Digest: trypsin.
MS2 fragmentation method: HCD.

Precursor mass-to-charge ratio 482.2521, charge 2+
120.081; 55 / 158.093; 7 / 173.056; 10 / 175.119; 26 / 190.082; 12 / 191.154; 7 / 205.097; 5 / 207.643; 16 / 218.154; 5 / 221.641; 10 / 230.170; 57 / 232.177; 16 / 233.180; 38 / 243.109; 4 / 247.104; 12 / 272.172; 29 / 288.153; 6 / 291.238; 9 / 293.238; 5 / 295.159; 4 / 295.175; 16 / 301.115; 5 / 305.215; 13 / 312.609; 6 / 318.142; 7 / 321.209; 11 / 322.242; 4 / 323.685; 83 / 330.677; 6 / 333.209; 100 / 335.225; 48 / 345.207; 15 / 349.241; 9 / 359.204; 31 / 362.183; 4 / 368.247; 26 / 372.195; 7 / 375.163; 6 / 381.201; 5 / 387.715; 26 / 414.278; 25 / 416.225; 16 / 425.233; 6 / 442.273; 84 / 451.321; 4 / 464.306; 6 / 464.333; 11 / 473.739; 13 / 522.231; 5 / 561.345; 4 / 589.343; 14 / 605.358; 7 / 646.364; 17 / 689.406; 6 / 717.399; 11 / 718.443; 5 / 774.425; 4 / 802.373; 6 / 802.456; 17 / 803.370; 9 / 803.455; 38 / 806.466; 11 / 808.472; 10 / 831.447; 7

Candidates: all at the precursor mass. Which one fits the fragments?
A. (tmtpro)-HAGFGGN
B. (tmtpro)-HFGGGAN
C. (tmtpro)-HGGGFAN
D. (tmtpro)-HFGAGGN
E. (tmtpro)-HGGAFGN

Answer D: (tmtpro)-HFGAGGN. In terms of matched b and y ions, the counts are 10 for A, 8 for B, 4 for C, 14 for D and 7 for E.

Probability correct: 0.98
Fragment ions: {"190.082": "y2 +GN", "247.104": "y3 +G", "318.142": "y4 +A", "375.163": "y5 +G", "522.231": "y6 +F", "442.273": "b1 +(tmtpro)-H", "589.343": "b2 +F", "646.364": "b3 +G", "717.399": "b4 +A", "359.204": "b4(2+)", "774.425": "b5 +G", "387.715": "b5(2+)", "831.447": "b6 +G", "416.225": "b6(2+)", "173.056": "y2-NH3", "301.115": "y4-NH3", "414.278": "a1", "561.345": "a2", "689.406": "a4", "473.739": "parent-NH3(2+)", "243.109": "internal GAGG", "120.081": "immonium F", "305.215": "whole tag"}